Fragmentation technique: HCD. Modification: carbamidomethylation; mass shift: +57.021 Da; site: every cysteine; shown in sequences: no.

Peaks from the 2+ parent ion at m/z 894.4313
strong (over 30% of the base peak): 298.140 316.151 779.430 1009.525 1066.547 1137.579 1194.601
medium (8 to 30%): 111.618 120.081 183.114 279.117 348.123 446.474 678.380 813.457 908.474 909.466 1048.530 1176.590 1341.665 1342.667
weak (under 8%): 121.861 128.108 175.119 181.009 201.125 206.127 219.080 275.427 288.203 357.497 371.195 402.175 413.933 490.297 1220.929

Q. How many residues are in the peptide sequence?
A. 17 residues long.

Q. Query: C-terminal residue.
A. Arginine, R.

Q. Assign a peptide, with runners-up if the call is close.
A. VTDMFGAGTETTSTTLR, 99%

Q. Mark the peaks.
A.
120.081  Imm-F
175.119  y1
183.114  b2-H2O
201.125  b2
279.117  int. MF
288.203  y2
298.140  b3-H2O
316.151  b3
348.123  int. TDM
490.297  y4
678.380  y6
779.430  y7
908.474  y8
1009.525  y9
1048.530  y10-H2O
1066.547  y10
1137.579  y11
1176.590  y12-H2O
1194.601  y12
1341.665  y13
1342.667  y13 iso1

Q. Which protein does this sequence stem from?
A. Cytochrome P450 2C18 (CYP2C18, P33260), residues 291 to 307.

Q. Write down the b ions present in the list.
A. b2 and b3.

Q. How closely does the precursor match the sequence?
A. The theoretical value, m/z 894.4276, yields a relative error of +4.1 ppm.

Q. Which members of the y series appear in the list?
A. y1, y2, y4, y6, y7, y8, y9, y10, y11, y12 and y13.